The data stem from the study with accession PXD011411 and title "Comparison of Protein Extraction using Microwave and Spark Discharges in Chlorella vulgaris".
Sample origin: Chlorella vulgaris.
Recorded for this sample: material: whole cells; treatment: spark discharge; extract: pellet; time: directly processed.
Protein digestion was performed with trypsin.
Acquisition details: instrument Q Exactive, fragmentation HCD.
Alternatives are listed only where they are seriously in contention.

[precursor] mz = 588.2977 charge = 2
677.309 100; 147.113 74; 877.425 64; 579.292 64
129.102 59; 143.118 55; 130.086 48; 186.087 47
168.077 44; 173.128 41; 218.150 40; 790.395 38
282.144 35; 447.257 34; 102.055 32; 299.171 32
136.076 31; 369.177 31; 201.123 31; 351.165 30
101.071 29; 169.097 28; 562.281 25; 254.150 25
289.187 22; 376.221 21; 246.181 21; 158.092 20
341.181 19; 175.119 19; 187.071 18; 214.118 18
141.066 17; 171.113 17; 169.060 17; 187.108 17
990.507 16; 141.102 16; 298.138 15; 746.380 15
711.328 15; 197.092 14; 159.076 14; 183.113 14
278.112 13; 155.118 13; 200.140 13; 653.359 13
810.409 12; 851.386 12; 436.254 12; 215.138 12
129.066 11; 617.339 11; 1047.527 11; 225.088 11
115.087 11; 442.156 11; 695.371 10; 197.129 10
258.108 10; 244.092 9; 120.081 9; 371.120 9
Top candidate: QGLSIDDASAAK - firm
Theoretical neutral mass: 1174.5830 Da | Mass error: -1.8 ppm | Taxon: Chlorella vulgaris
Annotated peaks:
ion	m/z
y1	147.113
y2	218.150
y3	289.187
y4	376.221
y5	447.257
y6	562.281
y7	677.309
y8	790.395
y9	877.425
y10	990.507
y11	1047.527
b2	186.087
b3	299.171
y1-H2O	129.102
y1-NH3	130.086
y2-H2O	200.140
y2-NH3	201.123
b2-H2O	168.077
b2-NH3	169.060
b3-NH3	282.144
b4-NH3	369.177
b7-H2O	711.328
a1	101.071
a2	158.092
precursor-H2O++	579.292
int AS-H2O	141.066
int GL-CO	143.118
int AS	159.076
int GL	171.113
int DA	187.071